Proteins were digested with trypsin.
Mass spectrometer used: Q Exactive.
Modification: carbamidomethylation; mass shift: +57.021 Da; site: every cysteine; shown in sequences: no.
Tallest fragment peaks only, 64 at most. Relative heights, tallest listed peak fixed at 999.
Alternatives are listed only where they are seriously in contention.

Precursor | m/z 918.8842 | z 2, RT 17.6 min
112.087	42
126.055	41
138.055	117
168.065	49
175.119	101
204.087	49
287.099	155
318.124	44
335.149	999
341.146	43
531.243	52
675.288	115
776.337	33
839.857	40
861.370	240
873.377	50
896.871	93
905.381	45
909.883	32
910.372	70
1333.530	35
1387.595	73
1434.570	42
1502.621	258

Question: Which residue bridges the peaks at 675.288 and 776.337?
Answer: Delta = 101.049; match: threonine (T) (residue mass 101.048).

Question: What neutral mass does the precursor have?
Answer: 1835.754 Da, where the mass equals 2 times (m/z − 1.00728).

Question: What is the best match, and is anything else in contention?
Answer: DGNVTCERETPGADCR (very high, 99%)

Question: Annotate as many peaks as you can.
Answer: y1 = 175.119, y2 = 335.149, y6 = 675.288, y7 = 776.337, y8 = 905.381, y9(2+) = 531.243, y15(2+) = 861.370, b3 = 287.099, b13 = 1387.595, b14 = 1502.621, y2-NH3 = 318.124, y11-NH3 = 1333.530, y12-NH3 = 1434.570, prec-H2O(2+) = 909.883, prec-NH3(2+) = 910.372, PGAD internal = 341.146, imm. R-NH3 = 112.087

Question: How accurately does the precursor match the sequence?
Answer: Calc. m/z 918.8836, error +0.6 ppm.

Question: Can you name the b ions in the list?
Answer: b3, b13 and b14.